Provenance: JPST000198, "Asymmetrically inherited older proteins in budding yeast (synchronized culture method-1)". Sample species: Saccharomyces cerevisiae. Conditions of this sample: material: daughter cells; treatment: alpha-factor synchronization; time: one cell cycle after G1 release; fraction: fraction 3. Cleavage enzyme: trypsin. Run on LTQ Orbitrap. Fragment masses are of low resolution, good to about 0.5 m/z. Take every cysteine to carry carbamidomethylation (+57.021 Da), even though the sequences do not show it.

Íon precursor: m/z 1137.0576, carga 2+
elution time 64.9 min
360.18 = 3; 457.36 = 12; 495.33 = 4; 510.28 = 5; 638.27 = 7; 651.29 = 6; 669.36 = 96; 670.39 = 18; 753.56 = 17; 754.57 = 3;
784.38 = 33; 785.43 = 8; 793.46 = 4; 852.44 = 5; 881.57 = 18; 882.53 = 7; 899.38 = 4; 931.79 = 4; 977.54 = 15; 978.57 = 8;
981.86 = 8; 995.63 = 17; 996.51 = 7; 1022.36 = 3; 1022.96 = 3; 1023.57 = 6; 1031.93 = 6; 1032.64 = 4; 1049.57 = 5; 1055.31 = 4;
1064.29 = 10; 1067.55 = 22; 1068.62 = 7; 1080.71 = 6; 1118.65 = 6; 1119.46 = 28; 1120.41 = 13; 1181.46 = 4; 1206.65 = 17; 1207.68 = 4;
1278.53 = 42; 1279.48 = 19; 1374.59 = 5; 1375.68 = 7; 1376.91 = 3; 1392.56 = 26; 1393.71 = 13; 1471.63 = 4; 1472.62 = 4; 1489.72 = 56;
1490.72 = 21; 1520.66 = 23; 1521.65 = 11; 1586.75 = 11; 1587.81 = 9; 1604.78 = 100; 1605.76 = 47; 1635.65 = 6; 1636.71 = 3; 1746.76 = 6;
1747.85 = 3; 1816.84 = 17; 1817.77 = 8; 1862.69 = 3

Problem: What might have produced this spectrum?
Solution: IPTVVQDKNPNPADDPDFYK - high

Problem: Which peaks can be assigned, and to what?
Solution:
* 1604.78 = b15
* 669.36 = y5
* 1489.72 = b14
* 1605.76 = b15 M+1
* 1278.53 = y11
* 784.38 = y6
* 1392.56 = y12
* 1520.66 = y13
* 1067.55 = y9
* 1490.72 = b14 M+1
* 1279.48 = y11 M+1
* 670.39 = y5 M+1
* 881.57 = b8
* 995.63 = b9
* 753.56 = b7
* 1816.84 = b17
* 1206.65 = b11
* 977.54 = b9-H2O
* 1393.71 = y12 M+1
* 457.36 = y3
* 1521.65 = y13 M+1
* 1586.75 = b15-H2O
* 1064.29 = b19 2+
* 785.43 = y6 M+1
* 1817.77 = b17 M+1
* 1375.68 = y12-NH3
* 1068.62 = y9 M+1
* 996.51 = b9 M+1
* 638.27 = b6
* 651.29 = y5-H2O
* 1080.71 = y19 2+
* 1635.65 = y14
* 1031.93 = y18 2+
* 1746.76 = y15-NH3
* 1049.57 = y9-H2O
* 510.28 = b5
* 1207.68 = b11 M+1
* 899.38 = y7
* 1472.62 = b14-NH3
* 1471.63 = b14-H2O
* 1181.46 = y10
* 1747.85 = y15-NH3 M+1
* 754.57 = b7 M+1
* 1636.71 = y14 M+1
* 1862.69 = y16